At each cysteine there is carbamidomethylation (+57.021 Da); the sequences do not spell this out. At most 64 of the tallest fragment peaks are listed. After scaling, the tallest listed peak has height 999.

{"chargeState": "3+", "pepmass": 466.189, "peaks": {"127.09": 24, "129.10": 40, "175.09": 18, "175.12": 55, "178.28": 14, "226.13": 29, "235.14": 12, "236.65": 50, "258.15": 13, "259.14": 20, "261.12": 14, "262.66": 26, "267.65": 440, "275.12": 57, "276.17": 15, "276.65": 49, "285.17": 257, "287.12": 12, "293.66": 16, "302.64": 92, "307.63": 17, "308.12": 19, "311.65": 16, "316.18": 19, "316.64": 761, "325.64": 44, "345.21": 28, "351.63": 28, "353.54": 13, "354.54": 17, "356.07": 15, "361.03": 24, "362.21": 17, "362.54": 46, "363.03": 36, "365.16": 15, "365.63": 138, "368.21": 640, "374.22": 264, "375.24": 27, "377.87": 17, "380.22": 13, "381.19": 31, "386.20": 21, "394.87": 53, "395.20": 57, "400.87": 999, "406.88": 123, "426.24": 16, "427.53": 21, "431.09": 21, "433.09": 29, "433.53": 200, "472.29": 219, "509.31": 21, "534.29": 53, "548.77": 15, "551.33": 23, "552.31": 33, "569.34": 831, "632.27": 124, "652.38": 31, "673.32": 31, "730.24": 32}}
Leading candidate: S[Phospho]RS[Phospho]RT[Phospho]PPVTR
ID confidence: 0.99
Formula: C47H88N19O24P3
Calculated monoisotopic mass: 1395.5462 Da
Bond coverage: 5 of 9
Ion assignments:
| m/z | ion |
|---|---|
| 569.34 | y5 |
| 285.17 | y5²⁺ |
| 472.29 | y4 |
| 433.53 | precursor-H3PO4³⁺ |
| 365.63 | b5-H3PO4²⁺ |
| 275.12 | b4-H3PO4²⁺ |
| 175.12 | y1 |
| 236.65 | y4²⁺ |
| 552.31 | y5-NH3 |
| 730.24 | b5-H3PO4 |
| 652.38 | y6-H3PO4 |
| 226.13 | b2-H3PO4 |
| 375.24 | y3 |
| 551.33 | y5-H2O |
| 259.14 | y2-NH3 |
| 276.17 | y2 |

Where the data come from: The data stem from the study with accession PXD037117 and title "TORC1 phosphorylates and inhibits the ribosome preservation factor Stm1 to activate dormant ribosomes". Species listed for the study: Saccharomyces cerevisiae and Homo sapiens. Conditions of this sample: extract: phosphopeptides (Fe(III)-IMAC enrichment). The peptides were measured on Orbitrap Fusion Lumos.